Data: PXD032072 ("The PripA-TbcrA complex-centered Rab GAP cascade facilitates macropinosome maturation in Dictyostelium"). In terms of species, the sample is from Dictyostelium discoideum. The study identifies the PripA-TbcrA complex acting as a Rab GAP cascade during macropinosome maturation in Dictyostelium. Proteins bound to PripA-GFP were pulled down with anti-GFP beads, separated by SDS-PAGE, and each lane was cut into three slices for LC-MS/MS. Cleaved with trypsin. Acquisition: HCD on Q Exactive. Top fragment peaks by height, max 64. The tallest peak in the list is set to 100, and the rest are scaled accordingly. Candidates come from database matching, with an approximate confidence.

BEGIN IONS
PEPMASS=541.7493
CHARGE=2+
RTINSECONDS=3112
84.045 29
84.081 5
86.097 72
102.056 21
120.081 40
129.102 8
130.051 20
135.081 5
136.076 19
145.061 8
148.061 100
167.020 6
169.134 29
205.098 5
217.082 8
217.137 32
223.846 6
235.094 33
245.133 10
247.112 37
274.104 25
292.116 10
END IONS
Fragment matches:
148.06,y1
86.10,L/I immonium
120.08,F immonium
235.09,y2
217.14,a2
84.05,E-H2O immonium
274.10,y3-H2O
102.06,E immonium
130.05,y1-H2O
292.12,y3
245.13,b2
217.08,y2-H2O
145.06,GS internal
205.10,GF internal
Proposed peptides:
  LMGFEGGVGSE	good, 90%
Modified residues: none
Calculated monoisotopic mass: 1081.4750 Da
Precursor mass error: +8.3 ppm
Backbone bonds with an ion: 4 of 10
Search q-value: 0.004
Organism: Dictyostelium discoideum
Measured neutral mass: 1081.484 Da